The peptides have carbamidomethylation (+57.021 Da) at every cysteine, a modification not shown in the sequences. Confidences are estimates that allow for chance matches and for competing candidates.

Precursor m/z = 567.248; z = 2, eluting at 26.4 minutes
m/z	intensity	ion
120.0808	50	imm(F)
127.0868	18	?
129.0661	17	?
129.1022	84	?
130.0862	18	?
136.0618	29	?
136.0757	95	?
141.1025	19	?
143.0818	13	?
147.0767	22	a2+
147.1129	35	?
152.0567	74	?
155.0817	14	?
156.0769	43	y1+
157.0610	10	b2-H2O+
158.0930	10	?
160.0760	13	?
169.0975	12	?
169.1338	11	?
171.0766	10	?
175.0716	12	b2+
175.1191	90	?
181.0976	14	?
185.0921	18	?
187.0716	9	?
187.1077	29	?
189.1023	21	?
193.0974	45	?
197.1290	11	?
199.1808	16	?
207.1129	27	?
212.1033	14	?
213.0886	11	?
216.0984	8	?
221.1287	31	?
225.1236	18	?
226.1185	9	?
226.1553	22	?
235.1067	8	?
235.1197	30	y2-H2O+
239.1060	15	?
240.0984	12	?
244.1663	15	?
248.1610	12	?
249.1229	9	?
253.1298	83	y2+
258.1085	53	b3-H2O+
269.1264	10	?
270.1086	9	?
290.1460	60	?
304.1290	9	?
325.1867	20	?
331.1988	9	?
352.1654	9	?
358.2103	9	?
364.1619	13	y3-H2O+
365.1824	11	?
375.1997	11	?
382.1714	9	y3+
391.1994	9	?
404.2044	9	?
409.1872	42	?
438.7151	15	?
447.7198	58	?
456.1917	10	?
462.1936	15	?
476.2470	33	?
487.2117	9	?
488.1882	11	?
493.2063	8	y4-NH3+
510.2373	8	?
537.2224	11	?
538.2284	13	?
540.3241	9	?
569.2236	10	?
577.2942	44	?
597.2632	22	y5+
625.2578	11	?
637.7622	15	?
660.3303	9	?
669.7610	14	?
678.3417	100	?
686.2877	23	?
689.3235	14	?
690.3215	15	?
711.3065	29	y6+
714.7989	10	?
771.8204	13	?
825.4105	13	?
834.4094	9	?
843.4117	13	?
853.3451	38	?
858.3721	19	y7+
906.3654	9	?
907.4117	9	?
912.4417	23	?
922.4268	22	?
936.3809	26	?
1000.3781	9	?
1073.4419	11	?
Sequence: SSTFNSQEPH
Estimated probability: 99%
Close rivals: none
Molecular formula: C47H68N14O19 | Monoisotopic mass: 1132.4785 Da | Explained intensity: 18% | Cleavages seen: 7 of 9 | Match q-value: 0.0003 | Protein: Conserved oligomeric Golgi complex subunit 1 (COG1, Q8WTW3) | Protein positions: 890-899 | Species: Homo sapiens | Stretches of unproven order: S6-Q7

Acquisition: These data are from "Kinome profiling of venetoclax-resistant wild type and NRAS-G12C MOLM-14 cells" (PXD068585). The sample was taken from Homo sapiens. Protein digestion was performed with trypsin. The spectra come from Q Exactive HF, and fragmentation was by HCD.